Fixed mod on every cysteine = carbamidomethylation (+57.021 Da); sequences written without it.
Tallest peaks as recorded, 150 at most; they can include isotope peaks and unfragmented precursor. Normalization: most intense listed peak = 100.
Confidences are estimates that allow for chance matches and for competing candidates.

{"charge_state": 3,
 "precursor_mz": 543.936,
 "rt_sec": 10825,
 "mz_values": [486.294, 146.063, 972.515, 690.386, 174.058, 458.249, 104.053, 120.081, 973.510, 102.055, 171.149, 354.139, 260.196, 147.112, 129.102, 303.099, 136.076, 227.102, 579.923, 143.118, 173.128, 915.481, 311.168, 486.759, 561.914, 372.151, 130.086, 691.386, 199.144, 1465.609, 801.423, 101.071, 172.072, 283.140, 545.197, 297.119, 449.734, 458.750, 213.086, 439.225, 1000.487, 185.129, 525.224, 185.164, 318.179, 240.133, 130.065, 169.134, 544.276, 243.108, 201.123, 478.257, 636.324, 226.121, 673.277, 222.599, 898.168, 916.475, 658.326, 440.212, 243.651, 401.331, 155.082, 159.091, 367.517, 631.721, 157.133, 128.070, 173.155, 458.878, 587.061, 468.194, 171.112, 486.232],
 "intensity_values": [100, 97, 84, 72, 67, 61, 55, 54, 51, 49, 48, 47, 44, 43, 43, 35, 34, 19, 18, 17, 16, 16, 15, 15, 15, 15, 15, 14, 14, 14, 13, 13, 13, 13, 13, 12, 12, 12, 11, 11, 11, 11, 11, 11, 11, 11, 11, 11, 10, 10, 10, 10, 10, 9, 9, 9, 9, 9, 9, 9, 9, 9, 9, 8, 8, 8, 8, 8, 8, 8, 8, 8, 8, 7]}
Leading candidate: [+42.0106]-MEANGLGPQGFPELK 0.99
Modifications: acetylation on the N-terminus
Chemical formula: C72H112N18O23S
Monoisotopic mass: 1628.7868 Da
Matched intensity: 66%
Protein match: Uroporphyrinogen decarboxylase (UROD, P06132)
Organism: Homo sapiens
Peak assignments:
y1+: 147.11
y2+: 260.20
y4+: 486.29
y4++: 243.65
y6+: 690.39
y8+: 915.48
y8++: 458.25
y9+: 972.52
y9++: 486.76
b1+: 174.06
b2+: 303.10
y1-H2O+: 129.10
y1-NH3+: 130.09
y7-NH3+: 801.42
y8-NH3++: 449.73
a1+: 146.06
int(GL-CO): 143.12
int(GP): 155.08
int(GL): 171.11
int(NG): 172.07
int(PE): 227.10
int(ANG): 243.11
int(GPQ): 283.14
int(EANG): 372.15
imm. Q: 101.07
imm. E: 102.06
imm. M: 104.05
imm. F: 120.08
y8++ 13C: 458.75
y6+ 13C: 691.39
y9+ 13C: 973.51

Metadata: The sample analysed here came from Homo sapiens. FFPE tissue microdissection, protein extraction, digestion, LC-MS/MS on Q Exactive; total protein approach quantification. Sample conditions: material: colorectal tissue, microdissected cells (FFPE); clinical group: adenoma. Proteolysis was carried out with trypsin. The fragmentation method was HCD.